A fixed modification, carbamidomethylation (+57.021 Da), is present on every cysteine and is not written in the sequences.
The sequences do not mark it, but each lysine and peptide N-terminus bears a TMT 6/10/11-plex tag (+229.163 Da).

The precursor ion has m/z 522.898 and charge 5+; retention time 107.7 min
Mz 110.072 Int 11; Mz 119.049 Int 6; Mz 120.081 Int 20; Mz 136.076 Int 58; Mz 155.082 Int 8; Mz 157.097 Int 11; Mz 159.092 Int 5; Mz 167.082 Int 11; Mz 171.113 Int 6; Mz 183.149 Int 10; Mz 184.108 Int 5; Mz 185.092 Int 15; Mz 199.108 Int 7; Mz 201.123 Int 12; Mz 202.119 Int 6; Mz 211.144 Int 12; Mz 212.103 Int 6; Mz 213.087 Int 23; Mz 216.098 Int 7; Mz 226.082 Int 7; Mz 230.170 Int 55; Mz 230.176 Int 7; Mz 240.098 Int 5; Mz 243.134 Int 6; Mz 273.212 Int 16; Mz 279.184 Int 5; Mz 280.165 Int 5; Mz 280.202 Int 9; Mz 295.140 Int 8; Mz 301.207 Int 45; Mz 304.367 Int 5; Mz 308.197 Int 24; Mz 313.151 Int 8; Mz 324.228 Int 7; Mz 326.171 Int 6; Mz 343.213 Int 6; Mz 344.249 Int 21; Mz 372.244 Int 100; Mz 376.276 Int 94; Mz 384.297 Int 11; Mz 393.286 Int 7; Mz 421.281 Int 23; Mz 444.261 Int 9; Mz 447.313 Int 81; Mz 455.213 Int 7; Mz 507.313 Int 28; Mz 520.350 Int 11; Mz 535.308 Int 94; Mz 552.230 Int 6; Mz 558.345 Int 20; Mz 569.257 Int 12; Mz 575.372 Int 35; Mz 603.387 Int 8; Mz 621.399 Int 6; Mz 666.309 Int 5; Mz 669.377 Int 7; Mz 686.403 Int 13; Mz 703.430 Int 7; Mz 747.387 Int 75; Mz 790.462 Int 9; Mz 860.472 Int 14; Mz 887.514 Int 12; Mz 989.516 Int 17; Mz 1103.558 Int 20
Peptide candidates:
  AAYPDLENPPLLVTPSQQAK (0.99)
Modified residues: only the fixed ones
Elemental formula: C113[13C]8H194N26[15N]2O35
Theoretical neutral mass: 2609.4470 Da
Intensity explained: 88%
Backbone bonds with an ion: 13 of 19
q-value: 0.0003
Source protein: Arginine--tRNA ligase, cytoplasmic (RARS1, P54136)
Protein positions: 90-109
Species: Homo sapiens
Peak annotations: 136.076 = immonium Y; 157.097 = int PS-28; 167.082 = int PS-18; 171.113 = int TP-28; 183.149 = int PL-28; 184.108 = int NP-28; 185.092 = int PS; 199.108 = int TP; 201.123 = int VT; 211.144 = int PL; 212.103 = int NP; 213.087 = int PD; 216.098 = int SQ; 230.170 = tag ion; 243.134 = int LE; 273.212 = a1; 295.140 = int PSQ-18; 301.207 = b1; 308.197 = int PPL; 313.151 = int PSQ; 324.228 = int PLL; 326.171 = int PDL; 344.249 = a2; 372.244 = b2; 376.276 = y1; 421.281 = int PPLL; 444.261 = y6^2; 447.313 = y2; 455.213 = int PDLE; 507.313 = a3; 520.350 = int PPLLV; 535.308 = b3; 558.345 = y3-17; 569.257 = int PDLEN; 575.372 = y3; 621.399 = int PPLLVT; 666.309 = int PDLENP; 686.403 = y4-17; 703.430 = y4; 747.387 = b5; 790.462 = y5; 860.472 = b6; 887.514 = y6; 989.516 = b7; 1103.558 = b8

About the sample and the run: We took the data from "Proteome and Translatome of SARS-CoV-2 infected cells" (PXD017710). The sample analysed here came from Homo sapiens. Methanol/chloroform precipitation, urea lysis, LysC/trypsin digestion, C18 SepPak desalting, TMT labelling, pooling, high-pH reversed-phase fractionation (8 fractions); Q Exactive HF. The sample: run type: fraction series; material: cells; fraction: 5. Proteins were cut into peptides with trypsin. MS/MS on Q Exactive HF, fragmentation by HCD.